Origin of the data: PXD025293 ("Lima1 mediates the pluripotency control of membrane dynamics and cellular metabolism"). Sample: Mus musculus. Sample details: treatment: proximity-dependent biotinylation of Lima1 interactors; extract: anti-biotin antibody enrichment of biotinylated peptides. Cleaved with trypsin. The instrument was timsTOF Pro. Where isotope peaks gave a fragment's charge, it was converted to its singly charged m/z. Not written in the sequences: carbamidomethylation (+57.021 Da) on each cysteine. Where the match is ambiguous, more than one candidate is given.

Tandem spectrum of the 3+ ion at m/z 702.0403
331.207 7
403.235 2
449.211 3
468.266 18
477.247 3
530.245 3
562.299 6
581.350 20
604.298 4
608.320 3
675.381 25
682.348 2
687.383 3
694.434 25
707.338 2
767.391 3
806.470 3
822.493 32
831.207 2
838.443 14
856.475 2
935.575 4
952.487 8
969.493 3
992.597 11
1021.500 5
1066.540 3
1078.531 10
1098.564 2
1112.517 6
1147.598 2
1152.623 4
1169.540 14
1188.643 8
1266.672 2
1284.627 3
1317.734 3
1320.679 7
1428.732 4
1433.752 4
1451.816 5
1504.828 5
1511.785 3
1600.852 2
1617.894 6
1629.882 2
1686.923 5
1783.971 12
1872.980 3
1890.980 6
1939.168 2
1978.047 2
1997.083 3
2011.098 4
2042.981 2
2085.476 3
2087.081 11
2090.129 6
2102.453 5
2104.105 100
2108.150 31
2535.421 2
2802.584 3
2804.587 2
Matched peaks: 331.207 y3 | 468.266 y4 | 581.350 y5 | 694.434 y6 | 822.493 y7 | 935.575 y8 | 992.597 y9 | 1152.623 y10 | 1266.672 y11 | 449.211 b3 | 562.299 b4 | 675.381 b5 | 838.443 b6 | 952.487 b7 | 1112.517 b8 | 1169.540 b9 | 1872.980 b15 | 403.235 y7-NH3^2 | 2104.105 precursor
Best match: RYELLYNCGIQLLHVGR, 99%
PTMs: only the fixed ones
Monoisotopic mass: 2103.1048 Da
Precursor error: -2.7 ppm
Share of listed intensity explained: 60%
Backbone bonds with an ion: 13 of 16
From protein: CCR4-NOT transcription complex subunit 10 (Cnot10, Q8BH15)
Location: 354-370
Organism: Mus musculus
Order not fixed by the main ion series: R1-E3, G16-R17